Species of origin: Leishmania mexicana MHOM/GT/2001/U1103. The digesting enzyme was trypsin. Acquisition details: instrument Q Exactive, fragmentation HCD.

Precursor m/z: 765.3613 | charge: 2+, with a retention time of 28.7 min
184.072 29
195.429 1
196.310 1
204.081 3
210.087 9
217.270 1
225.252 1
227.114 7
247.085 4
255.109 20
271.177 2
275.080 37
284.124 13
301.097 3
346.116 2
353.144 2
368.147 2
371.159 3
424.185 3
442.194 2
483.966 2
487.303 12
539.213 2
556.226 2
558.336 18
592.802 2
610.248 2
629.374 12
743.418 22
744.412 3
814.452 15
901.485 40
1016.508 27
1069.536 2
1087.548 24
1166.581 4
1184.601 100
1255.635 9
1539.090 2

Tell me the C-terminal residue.
R = arginine.

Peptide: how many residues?
Length: 17 residues.

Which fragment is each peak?
247.085: a3, 271.177: y2-NH3, 275.080: b3, 284.124: int(PAD), 346.116: b4, 371.159: int(PADS), 442.194: int(PADSA), 487.303: y5, 558.336: y6, 592.802: y13++, 629.374: y7, 743.418: y8, 814.452: y9, 901.485: y10, 1016.508: y11, 1069.536: y12-H2O, 1087.548: y12, 1166.581: y13-H2O, 1184.601: y13, 1255.635: y14

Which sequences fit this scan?
GGC(cam)APADSANAAGAALR
Certainty: confident, 99%

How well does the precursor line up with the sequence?
The calculated m/z comes out at 765.3599, for an error of +1.8 ppm.

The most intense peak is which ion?
Peak m/z 1184.601 -> y13: the last 13 residues (PADSANAAGAALR), charge 1+.

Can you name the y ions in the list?
y5, y6, y7, y8, y9, y10, y11, y12, y13 and y14.

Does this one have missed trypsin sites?
No missed cleavages.